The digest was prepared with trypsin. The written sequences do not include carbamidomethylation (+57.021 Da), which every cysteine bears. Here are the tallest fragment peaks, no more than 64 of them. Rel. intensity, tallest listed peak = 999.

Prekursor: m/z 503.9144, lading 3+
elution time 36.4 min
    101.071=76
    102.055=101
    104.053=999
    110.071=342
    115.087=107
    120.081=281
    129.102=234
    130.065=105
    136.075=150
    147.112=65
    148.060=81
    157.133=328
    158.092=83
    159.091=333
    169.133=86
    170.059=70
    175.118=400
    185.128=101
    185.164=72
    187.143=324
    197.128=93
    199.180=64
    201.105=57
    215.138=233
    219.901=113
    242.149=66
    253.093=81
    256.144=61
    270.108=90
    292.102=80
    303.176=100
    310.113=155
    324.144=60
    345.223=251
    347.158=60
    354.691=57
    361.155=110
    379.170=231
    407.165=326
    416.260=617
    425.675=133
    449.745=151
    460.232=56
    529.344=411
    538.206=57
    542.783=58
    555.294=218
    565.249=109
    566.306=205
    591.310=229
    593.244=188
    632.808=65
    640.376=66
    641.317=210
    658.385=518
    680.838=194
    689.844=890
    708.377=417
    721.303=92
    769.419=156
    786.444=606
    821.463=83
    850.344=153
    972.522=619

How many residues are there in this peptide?
It contains 13 residues.

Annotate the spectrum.
imm Q 101.071
imm E 102.055
imm M 104.053
imm H 110.071
int LA-CO 157.133
y1-NH3 158.092
imm W 159.091
y1 175.118
int LA 185.128
a2 201.105
int LAG 242.149
int DH 253.093
int PGD 270.108
int GDH 310.113
int HW 324.144
y3 345.223
int PGDH 407.165
y4 416.260
y12+++ 460.232
y5 529.344
b5 538.206
y9++ 555.294
int PGDHW 593.244
y11-NH3++ 632.808
y6-H2O 640.376
y11++ 641.317
y6 658.385
y12-H2O++ 680.838
y12++ 689.844
int PGDHWQ 721.303
y7-NH3 769.419
y7 786.444
y8 972.522

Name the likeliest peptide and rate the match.
1. MPGDHWQELAGLR (99%)